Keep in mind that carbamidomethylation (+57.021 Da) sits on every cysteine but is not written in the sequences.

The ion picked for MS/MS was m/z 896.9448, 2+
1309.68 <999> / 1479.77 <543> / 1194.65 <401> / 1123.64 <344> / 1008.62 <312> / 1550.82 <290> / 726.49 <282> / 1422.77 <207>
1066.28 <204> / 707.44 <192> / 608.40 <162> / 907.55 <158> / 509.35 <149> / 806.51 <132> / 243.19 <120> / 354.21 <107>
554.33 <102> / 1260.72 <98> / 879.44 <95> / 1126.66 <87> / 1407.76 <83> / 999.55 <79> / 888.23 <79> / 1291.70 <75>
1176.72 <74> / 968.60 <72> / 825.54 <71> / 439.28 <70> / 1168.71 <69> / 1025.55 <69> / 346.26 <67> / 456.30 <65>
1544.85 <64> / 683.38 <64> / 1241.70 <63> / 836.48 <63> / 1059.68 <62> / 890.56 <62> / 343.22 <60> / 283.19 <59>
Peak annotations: 346.26 [y4]; 509.35 [y5 +Y]; 608.40 [y6 +V]; 707.44 [y7 +V]; 806.51 [y8 +V]; 907.55 [y9 +T]; 1008.62 [y10 +T]; 1123.64 [y11 +D]; 1194.65 [y12 +A]; 1309.68 [y13 +D]; 1422.77 [y14 +I]; 1479.77 [y15 +G]; 1550.82 [y16 +A]; 243.19 [b3 +NGA]; 890.56 [y9-NH3]; 1176.72 [y12-H2O]; 1291.70 [y13-H2O]; 354.21 [b5-NH3]; 1168.71 [b13-NH3]; 1544.85 [b17-NH3]; 343.22 [a5]; 456.30 [a6]; 888.23 [precursor-H2O^2+]
Rank 1: NGAAGIDADTTVVVYGGGR (prob. 99%)
Chemical formula: C75H121N23O28; Theoretical neutral mass: 1791.8751 Da; Mass error: -0.1 ppm; Share of listed intensity explained: 74%; Cleavages seen: 13 of 18; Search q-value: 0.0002; Neutral mass: 1791.875 Da; Order taken from the database: N1-A3, G16-R19

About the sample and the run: Recorded for this sample: run type: fraction series; organism: Candidatus Nanohaloarchaeum antarcticus with Halorubrum lacusprofundi (enrichment co-culture); material: cells (whole cell protein extract); extract: SDS-PAGE gel slice, in-gel trypsin digest; fraction: gel slice below 52 kDa. Proteins were cut into peptides with trypsin. Run on Orbitrap Fusion Lumos. Fragment masses are of low resolution, good to about 0.5 m/z.